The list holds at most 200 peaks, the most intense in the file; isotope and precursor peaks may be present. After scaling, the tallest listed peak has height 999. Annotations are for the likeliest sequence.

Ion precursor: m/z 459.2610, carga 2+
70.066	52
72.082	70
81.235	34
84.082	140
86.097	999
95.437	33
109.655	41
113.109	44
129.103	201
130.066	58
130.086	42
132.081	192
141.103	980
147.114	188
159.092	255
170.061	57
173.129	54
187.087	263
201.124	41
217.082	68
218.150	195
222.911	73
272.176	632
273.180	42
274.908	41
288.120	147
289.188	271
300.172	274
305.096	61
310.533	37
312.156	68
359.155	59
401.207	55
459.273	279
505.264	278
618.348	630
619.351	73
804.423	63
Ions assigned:
| m/z | ion |
|---|---|
| 147.114 | y1 +K |
| 218.150 | y2 +A |
| 289.188 | y3 +A |
| 505.264 | y5 +SE |
| 618.348 | y6 +L |
| 804.423 | y7 +W |
| 300.172 | b2 +LW |
| 129.103 | y1-H2O |
| 130.086 | y1-NH3 |
| 201.124 | y2-NH3 |
| 401.207 | y4-NH3 |
| 272.176 | a2 |
| 217.082 | internal SE |
| 288.120 | internal SEA |
| 359.155 | internal SEAA |
| 84.082 | immonium K-NH3 |
| 86.097 | immonium L/I |
| 159.092 | immonium W |
| 273.180 | a2 M+1 |
| 619.351 | y6 M+1 |
Call: LWLSEAAK [very high, 99%]
Chemical formula: C43H68N10O12
Monoisotopic mass: 916.5018 Da
Precursor error: +6.1 ppm
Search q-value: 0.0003
Protein's organism: Sordaria macrospora
Observed mass: 916.507 Da

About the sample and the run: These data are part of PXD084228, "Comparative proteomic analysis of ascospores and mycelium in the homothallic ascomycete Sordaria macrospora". The material is from Sordaria macrospora. Recorded for this sample: genotype: wild type; medium: SWG medium. Digestion enzyme: trypsin. For these measurements the instrument was Q Exactive HF and fragmentation was done by HCD.